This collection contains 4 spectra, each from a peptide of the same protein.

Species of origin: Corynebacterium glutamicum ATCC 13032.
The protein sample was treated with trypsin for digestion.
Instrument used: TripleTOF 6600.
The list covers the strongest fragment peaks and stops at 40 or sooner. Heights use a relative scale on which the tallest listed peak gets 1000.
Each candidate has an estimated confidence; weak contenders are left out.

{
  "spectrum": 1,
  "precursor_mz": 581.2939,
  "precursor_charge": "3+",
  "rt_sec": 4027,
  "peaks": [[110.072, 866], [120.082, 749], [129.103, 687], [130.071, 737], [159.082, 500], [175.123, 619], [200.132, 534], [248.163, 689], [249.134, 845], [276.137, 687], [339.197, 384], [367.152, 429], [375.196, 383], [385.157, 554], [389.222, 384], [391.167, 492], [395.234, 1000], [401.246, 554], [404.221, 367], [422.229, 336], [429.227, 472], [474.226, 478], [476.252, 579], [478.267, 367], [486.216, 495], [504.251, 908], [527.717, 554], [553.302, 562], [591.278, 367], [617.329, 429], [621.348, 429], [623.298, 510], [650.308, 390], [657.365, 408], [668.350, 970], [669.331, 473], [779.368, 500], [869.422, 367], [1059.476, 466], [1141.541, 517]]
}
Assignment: M[Oxidation]KDILTDIQDGTFTK
Confidence: almost certain
What each peak is: 248.163 is y2, 395.234 is y3, 553.302 is y5, 276.137 is b2, 391.167 is b3, 504.251 is b4, 617.329 is b5, 129.103 is y1-H2O, 478.267 is y4-H2O, 779.368 is y7-NH3, 120.082 is F immonium

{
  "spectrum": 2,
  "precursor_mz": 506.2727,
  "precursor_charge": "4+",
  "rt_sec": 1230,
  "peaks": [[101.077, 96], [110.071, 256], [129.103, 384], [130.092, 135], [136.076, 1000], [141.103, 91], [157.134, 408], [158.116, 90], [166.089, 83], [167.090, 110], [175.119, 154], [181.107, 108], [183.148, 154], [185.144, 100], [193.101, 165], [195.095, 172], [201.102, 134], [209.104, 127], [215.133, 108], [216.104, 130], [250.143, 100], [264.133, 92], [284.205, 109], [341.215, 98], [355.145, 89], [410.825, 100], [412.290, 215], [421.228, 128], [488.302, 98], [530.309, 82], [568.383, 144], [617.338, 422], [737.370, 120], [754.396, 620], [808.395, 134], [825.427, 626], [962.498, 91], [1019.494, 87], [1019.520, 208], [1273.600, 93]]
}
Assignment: KVAIVGYGSQGHAHSQNLR
Confidence: almost certain
What each peak is: 175.119 is y1, 530.309 is y4, 617.338 is y5, 754.396 is y6, 825.427 is y7, 962.498 is y8, 1019.520 is y9, 412.290 is b4, 568.383 is b6, 737.370 is y6-NH3, 808.395 is y7-NH3, 1273.600 is y12-H2O, 141.103 is b3-H2O(2+), 181.107 is int HA-CO, 209.104 is int HA, 110.071 is H immonium, 136.076 is Y immonium

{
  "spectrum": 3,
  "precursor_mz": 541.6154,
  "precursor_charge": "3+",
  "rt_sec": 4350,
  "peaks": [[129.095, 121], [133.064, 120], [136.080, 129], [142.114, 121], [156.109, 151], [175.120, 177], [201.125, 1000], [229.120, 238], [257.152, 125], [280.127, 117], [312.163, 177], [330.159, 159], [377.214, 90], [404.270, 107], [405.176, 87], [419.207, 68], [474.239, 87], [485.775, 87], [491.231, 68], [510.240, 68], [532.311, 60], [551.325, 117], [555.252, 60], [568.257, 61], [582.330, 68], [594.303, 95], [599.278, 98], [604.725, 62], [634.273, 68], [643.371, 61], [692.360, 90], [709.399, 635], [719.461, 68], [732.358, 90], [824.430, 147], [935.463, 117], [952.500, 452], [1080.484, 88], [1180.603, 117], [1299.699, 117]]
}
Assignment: DILTDIQDGTFTKR
Confidence: almost certain
What each peak is: 175.120 is y1, 709.399 is y6, 824.430 is y7, 1180.603 is y10, 229.120 is b2, 935.463 is y8-NH3, 201.125 is a2

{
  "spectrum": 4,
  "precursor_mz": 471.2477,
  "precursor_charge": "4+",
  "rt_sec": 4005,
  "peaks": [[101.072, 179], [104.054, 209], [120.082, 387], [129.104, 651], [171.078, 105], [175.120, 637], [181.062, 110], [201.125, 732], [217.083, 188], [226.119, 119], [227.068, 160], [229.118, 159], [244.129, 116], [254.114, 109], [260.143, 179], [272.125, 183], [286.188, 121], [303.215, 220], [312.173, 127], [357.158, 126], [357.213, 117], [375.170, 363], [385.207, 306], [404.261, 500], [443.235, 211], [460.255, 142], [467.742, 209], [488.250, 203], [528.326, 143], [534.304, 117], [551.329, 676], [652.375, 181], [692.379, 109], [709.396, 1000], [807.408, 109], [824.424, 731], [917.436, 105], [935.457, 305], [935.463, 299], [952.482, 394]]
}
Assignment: MKDILTDIQDGTFTKR
Confidence: almost certain
What each peak is: 175.120 is y1, 303.215 is y2, 404.261 is y3, 551.329 is y4, 652.375 is y5, 709.396 is y6, 824.424 is y7, 952.482 is y8, 260.143 is b2, 375.170 is b3, 488.250 is b4, 286.188 is y2-NH3, 534.304 is y4-NH3, 692.379 is y6-NH3, 807.408 is y7-NH3, 935.457 is y8-NH3, 467.742 is y8-H2O(2+), 357.158 is b3-H2O, 460.255 is a4, 201.125 is int DI-CO, 217.083 is int TD, 229.118 is int DI, 244.129 is int KD, 357.213 is int KDI, 101.072 is Q immonium, 104.054 is M immonium, 120.082 is F immonium

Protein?
Ketol-acid reductoisomerase (NADP(+)) (ilvC, Q57179).

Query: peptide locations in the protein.
KVAIVGYGSQGHAHSQNLR (20-38), MKDILTDIQDGTFTK (276-290), MKDILTDIQDGTFTKR (276-291), DILTDIQDGTFTKR (278-291).

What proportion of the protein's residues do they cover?
Out of 338 residues, 35; that is 10%.